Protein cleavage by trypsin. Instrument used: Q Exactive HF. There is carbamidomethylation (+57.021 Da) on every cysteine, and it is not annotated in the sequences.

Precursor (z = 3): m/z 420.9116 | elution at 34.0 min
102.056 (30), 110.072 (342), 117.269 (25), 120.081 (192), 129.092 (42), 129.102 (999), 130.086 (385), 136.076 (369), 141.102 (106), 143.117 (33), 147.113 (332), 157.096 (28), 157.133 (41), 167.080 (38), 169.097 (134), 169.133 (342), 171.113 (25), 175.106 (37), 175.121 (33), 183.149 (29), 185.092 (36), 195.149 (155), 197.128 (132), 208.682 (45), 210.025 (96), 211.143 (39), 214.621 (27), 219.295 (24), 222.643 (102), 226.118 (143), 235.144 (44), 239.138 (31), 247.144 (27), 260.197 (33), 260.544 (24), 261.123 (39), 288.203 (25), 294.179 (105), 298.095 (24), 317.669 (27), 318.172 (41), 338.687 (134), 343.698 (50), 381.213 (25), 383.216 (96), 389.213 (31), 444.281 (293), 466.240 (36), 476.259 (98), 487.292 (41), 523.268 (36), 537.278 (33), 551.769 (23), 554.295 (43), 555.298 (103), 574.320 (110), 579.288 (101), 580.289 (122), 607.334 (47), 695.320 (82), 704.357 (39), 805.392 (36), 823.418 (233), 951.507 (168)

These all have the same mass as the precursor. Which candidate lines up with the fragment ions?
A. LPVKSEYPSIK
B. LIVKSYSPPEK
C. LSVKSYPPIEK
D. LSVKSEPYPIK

Answer: A
Matching the b and y ions to the spectrum gives 10 for A, 2 for B, 2 for C and 3 for D.

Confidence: confident
Peak assignments: 147.113 [y1], 260.197 [y2], 444.281 [y4], 222.643 [y4^2], 607.334 [y5], 823.418 [y7], 951.507 [y8], 476.259 [y8^2], 574.320 [y10^2], 383.216 [y10^3], 211.143 [b2], 129.102 [y1-18], 130.086 [y1-17], 183.149 [a2], 704.357 [int PVKSEY], 102.056 [immonium E], 136.076 [immonium Y]